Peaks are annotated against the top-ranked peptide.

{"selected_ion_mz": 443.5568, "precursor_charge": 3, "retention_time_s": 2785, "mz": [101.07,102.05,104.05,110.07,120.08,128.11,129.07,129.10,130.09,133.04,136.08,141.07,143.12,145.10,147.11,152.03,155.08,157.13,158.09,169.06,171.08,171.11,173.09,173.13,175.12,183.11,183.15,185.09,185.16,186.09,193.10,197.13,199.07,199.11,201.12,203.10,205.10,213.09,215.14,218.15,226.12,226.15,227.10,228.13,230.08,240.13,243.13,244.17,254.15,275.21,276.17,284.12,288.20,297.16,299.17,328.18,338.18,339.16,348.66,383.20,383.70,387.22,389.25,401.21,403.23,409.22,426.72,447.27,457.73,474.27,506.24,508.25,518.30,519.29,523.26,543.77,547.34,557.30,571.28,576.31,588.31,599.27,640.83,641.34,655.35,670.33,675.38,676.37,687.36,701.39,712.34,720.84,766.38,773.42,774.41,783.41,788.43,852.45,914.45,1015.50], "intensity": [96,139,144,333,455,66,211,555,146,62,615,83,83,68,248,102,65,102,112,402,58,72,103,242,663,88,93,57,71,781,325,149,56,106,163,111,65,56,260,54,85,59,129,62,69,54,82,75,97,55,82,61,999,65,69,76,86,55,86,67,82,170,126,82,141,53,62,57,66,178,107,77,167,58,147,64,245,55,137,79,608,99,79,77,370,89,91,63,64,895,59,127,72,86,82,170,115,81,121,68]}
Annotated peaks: y1 at 175.12; y2 at 276.17; y3 at 389.25; y4 at 518.30; y5 at 655.35; y5^2 at 328.18; y6 at 783.41; y7 at 914.45; y7^2 at 457.73; y8 at 1015.50; y8^2 at 508.25; y9^2 at 543.77; b2 at 243.13; y1-NH3 at 158.09; y6-NH3 at 766.38; y6-H2O^2 at 383.20; y6-NH3^2 at 383.70; a2 at 215.14; imm(Q) at 101.07; imm(E) at 102.05; imm(M) at 104.05; imm(H) at 110.07
Peptide call: IEATMQHEITR
Certainty: 0.99
Alternative assignments: -
Molecular formula: C55H93N17O19S; Theoretical neutral mass: 1327.6554 Da; Protein: Myosin motor domain-containing protein (DPMN_028557, A0A9D4LXH1); Location: 1424-1434

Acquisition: Sample organism: Dreissena rostriformis bugensis. Sample conditions: material: digestive gland. Protease: trypsin. What were the spectra measured on? Q Exactive HF-X.